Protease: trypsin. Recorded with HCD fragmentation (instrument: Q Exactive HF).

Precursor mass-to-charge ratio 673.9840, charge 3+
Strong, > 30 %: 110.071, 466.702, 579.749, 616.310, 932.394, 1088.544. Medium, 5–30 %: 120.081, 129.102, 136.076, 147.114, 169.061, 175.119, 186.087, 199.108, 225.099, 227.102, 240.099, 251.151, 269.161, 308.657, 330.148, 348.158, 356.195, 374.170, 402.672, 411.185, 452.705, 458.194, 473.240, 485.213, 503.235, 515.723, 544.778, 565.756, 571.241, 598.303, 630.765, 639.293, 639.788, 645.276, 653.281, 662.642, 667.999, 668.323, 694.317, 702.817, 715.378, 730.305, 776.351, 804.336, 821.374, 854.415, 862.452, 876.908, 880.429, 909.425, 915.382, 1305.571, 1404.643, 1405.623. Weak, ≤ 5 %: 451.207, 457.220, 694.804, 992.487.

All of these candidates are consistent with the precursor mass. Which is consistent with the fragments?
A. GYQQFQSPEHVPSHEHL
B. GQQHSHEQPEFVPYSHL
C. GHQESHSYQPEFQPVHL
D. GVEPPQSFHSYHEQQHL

Choice B (GQQHSHEQPEFVPYSHL).

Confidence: 0.99
Peak identities: {"616.31": "y5", "466.70": "b8^2", "110.07": "H immonium", "932.39": "b8", "579.75": "b10^2", "1088.54": "y9", "804.34": "b7", "269.16": "y2", "862.45": "y7", "544.78": "y9^2", "653.28": "b11^2", "227.10": "int(PE)", "715.38": "y6", "402.67": "b7^2", "374.17": "int(PEF)", "702.82": "b12^2", "308.66": "y5^2", "186.09": "b2", "356.20": "y3", "136.08": "Y immonium", "485.21": "int(PYSH)", "169.06": "b2-NH3", "225.10": "int(HS)", "199.11": "int(PE-CO)", "909.43": "y15-NH3^2", "120.08": "F immonium", "915.38": "b8-NH3", "1404.64": "b12", "571.24": "b10-NH3^2", "458.19": "b8-NH3^2", "473.24": "int(PEFV)", "348.16": "int(PYS)", "598.30": "y5-H2O", "694.32": "b12-NH3^2", "1305.57": "b11", "251.15": "y2-H2O", "776.35": "y13-H2O^2", "330.15": "int(PYS-H2O)", "451.21": "b4"}